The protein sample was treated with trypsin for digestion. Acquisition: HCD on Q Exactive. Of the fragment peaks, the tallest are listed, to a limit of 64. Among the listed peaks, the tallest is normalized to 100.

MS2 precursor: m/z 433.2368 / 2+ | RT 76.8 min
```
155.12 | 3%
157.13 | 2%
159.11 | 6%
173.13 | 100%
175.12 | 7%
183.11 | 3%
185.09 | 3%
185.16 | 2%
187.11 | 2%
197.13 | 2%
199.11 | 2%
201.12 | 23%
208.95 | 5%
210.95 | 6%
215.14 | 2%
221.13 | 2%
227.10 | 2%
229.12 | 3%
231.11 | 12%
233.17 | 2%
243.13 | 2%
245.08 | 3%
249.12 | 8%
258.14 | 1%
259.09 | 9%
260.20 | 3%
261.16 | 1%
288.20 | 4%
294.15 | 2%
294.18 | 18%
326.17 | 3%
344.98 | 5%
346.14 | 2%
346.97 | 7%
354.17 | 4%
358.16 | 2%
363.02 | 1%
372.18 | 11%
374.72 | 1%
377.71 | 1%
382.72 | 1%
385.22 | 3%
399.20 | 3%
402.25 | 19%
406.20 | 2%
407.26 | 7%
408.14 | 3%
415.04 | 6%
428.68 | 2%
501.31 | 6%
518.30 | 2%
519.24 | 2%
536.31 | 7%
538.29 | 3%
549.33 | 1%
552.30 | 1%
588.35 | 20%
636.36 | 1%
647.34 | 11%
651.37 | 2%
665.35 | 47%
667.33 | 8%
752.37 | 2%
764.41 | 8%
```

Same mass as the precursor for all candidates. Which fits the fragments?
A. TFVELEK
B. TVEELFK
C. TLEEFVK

B = TVEELFK. Compare the matched b and y ions: 3 for A, 7 for B and 4 for C.

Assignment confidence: 98%
Matched peaks: 294.18 (y2), 407.26 (y3), 536.31 (y4), 665.35 (y5), 764.41 (y6), 382.72 (y6^2), 201.12 (b2), 518.30 (y4-H2O), 647.34 (y5-H2O), 183.11 (b2-H2O), 173.13 (a2), 215.14 (internal EL-CO), 229.12 (internal VE), 233.17 (internal LF-CO), 243.13 (internal EL), 261.16 (internal LF), 354.17 (internal EEL-H2O), 358.16 (internal VEE), 372.18 (internal EEL), 519.24 (internal EELF)